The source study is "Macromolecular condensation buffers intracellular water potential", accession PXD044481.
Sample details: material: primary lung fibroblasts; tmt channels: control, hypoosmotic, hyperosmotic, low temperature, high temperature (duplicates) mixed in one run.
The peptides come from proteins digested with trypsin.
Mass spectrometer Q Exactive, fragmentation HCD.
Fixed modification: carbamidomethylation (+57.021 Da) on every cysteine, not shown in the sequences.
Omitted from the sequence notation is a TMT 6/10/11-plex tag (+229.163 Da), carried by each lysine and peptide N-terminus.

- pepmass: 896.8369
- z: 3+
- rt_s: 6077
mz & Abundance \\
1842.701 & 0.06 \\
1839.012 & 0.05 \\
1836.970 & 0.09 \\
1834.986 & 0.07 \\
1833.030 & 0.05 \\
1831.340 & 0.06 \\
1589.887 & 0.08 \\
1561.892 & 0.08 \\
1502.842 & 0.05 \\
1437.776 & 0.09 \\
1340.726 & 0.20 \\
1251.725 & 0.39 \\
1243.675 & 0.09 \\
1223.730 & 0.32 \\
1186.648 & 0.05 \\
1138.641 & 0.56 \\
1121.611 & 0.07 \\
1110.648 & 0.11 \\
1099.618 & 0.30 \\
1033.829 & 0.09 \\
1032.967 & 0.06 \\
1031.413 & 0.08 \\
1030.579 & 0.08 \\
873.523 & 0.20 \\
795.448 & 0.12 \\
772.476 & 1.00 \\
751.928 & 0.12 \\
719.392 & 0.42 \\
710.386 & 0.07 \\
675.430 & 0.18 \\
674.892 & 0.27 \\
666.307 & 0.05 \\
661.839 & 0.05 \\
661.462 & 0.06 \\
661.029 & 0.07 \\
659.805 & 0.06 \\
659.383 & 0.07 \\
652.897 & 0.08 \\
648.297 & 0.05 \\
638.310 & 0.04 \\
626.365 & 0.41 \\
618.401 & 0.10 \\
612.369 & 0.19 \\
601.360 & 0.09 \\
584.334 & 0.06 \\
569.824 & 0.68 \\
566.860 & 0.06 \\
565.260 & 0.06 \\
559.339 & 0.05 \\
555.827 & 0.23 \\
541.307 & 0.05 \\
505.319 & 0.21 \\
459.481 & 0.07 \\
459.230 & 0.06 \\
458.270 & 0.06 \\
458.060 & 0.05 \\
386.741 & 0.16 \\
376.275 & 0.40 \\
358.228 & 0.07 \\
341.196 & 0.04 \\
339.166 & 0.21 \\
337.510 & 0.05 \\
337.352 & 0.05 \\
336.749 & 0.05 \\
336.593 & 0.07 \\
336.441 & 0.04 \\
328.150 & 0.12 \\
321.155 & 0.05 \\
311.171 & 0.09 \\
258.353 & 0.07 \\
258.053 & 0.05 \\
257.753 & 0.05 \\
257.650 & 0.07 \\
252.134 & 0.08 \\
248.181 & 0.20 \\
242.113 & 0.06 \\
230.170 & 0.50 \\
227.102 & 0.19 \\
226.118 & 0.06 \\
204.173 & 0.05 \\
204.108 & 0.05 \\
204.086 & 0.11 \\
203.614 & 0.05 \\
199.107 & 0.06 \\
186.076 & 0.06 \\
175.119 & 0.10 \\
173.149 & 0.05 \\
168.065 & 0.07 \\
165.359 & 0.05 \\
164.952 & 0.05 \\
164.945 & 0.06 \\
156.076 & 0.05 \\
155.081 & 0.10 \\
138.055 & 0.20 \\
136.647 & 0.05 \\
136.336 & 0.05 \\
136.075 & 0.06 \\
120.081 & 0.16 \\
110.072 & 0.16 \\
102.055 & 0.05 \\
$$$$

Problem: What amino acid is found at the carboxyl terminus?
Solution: Lysine [K].

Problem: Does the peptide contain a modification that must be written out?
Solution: No.

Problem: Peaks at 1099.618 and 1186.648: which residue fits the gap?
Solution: Gap: 87.030 | Match: serine (S) | Residue mass: 87.032

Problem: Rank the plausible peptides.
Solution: QSRPPLTELPPGSPETPGLEK
ID confidence: 0.99

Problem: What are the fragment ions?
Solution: 102.055 immonium E | 155.081 int. PG | 199.107 int. TP | 227.102 int. PE | 230.170 whole tag | 242.113 int. PGS | 252.134 int. PPG | 328.150 int. PET | 339.166 int. PPGS | 341.196 b4-NH3²⁺ | 358.228 b1 | 376.275 y1 | 386.741 y5²⁺ | 505.319 y2 | 541.307 y8-H2O²⁺ | 565.260 int. PPGSPE | 569.824 b8²⁺ | 584.334 b3-NH3 | 601.360 b3 | 618.401 y3 | 626.365 b9²⁺ | 674.892 b10²⁺ | 710.386 y12-H2O²⁺ | 719.392 y12²⁺ | 751.928 b12²⁺ | 772.476 y5 | 795.448 b13²⁺ | 873.523 y6 | 1099.618 y8 | 1110.648 a8 | 1121.611 b8-NH3 | 1138.641 b8 | 1186.648 y9 | 1223.730 a9 | 1243.675 y10 | 1251.725 b9 | 1340.726 y11 | 1437.776 y12 | 1502.842 b12 | 1561.892 a13 | 1589.887 b13